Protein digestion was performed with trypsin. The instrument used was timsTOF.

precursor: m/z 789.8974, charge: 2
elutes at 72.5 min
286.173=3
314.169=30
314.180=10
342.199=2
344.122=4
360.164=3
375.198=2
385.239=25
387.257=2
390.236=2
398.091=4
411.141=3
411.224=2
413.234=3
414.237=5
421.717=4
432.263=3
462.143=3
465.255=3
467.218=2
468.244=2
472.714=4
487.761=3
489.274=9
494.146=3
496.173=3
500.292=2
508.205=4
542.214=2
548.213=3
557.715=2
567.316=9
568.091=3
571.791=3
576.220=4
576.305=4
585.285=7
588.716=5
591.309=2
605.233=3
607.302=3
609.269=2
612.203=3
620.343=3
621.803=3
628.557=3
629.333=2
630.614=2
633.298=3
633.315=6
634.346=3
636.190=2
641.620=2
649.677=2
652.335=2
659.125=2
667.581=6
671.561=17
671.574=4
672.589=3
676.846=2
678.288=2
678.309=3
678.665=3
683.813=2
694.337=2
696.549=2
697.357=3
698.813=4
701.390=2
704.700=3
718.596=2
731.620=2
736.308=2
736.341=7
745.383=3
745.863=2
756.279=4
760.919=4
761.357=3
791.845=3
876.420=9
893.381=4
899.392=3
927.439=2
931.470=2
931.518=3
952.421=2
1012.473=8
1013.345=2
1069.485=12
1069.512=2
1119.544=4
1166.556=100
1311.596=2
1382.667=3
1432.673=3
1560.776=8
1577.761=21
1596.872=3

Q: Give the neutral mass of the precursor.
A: M = (m/z − 1.00728) × 2 = 1577.780 Da.

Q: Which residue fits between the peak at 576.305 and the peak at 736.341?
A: That is a gap of 160.036, so it matches cysteine (C) with carbamidomethylation (residue mass 160.031).

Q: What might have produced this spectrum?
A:
1) VVDVPGLYC[Carbamidomethyl]SGWVK - very high

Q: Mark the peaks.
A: a3 286.17, b3 314.17, a4 385.24, b4 413.23, y3 432.26, y4 489.27, b6 567.32, y5 576.31, y11(2+) 633.32, int(PGLYC[Carbamidomethyl]S) 678.29, y6 736.34, y7 899.39, y8 1012.47, y9 1069.51, y10 1166.56, b13 1432.67

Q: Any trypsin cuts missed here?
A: No site was missed.

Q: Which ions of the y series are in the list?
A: y3, y4, y5, y6, y7, y8, y9, y10 and y11.

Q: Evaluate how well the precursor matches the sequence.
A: The m/z calculates to 789.9029, so the error is -6.9 ppm.

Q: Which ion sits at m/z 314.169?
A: At m/z 314.169 the ion is b3, which denotes the first 3 residues (VVD), charge 1+.